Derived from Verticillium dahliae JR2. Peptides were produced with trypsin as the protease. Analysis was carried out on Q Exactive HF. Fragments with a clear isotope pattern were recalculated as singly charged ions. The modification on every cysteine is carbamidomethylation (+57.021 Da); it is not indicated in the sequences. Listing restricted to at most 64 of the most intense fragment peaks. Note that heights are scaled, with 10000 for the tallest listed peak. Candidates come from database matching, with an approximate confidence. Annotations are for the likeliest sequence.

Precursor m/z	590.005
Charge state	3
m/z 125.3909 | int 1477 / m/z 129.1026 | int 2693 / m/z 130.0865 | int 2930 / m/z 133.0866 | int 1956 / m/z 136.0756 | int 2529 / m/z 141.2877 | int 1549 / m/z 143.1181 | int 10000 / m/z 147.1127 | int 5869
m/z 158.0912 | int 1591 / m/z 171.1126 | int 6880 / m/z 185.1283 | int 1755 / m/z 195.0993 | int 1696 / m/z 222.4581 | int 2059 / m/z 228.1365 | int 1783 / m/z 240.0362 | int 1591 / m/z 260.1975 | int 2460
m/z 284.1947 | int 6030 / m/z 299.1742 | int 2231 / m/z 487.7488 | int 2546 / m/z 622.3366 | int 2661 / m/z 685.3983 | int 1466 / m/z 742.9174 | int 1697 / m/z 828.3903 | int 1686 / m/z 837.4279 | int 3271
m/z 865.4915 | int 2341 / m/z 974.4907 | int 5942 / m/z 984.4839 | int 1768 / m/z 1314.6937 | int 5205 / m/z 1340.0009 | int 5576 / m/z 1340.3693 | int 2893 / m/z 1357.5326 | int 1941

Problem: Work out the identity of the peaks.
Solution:
147.11  y1
260.20  y2
837.43  y7
974.49  y8
487.75  y8 2+
622.34  y11 2+
1314.69  y12
742.92  y14 2+
171.11  b2
284.19  b3
129.10  y1-H2O
130.09  y1-NH3
143.12  a2
185.13  internal IA

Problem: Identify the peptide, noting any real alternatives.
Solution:
* GLIAVAGVIHDVTDFIK	secure, 99%

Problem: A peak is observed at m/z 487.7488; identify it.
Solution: The peak at m/z 487.7488 is the ion y8 2+, which here means the last 8 residues (HDVTDFIK), charge 2+.

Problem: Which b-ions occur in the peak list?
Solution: b2 and b3.

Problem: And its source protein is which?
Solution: Acyl-CoA desaturase (VDGE_08975, A0A2J8FCU2), residues 363 to 379 (shared; other genes: 1).